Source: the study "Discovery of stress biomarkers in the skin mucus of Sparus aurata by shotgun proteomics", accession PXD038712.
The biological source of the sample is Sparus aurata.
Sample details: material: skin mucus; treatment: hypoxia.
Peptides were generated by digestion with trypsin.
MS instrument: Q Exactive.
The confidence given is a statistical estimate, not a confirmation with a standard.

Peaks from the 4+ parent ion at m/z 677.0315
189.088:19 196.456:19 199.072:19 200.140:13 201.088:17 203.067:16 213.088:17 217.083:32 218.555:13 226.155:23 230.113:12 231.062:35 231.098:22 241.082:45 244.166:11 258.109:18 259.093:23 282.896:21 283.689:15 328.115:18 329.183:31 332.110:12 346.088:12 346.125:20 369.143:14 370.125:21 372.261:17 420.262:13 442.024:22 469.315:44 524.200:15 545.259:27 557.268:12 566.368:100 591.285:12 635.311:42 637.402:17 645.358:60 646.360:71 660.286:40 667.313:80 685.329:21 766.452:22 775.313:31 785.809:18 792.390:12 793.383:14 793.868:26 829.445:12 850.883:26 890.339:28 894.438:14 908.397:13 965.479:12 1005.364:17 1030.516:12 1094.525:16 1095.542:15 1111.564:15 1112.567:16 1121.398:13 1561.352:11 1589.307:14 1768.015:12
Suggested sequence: KAESEDDDDDSEEESEEEAPPPKK - 98%
Formula: C108H165N27O54
Calculated monoisotopic mass: 2704.0995 Da
Matched intensity: 38%
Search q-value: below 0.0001
Protein match: Nucleolin (ncl, A0A671Z3U5)
Order not fixed by the main ion series: K1-A2, S4-E5, D10-E12, S15-E17, P22-K24
Fragment matches: 372.261 is y3; 469.315 is y4; 566.368 is y5; 283.689 is y5 2+; 637.402 is y6; 766.452 is y7; 1111.564 is y10; 685.329 is y12 2+; 850.883 is y15 2+; 908.397 is y16 2+; 200.140 is b2; 329.183 is b3; 545.259 is b5; 660.286 is b6; 775.313 is b7; 890.339 is b8; 1005.364 is b9; 328.115 is int. ESE-H2O; 332.110 is int. SED; 346.088 is int. DDD; 346.125 is int. ESE; 420.262 is int. PPPK; 1112.567 is y10 13C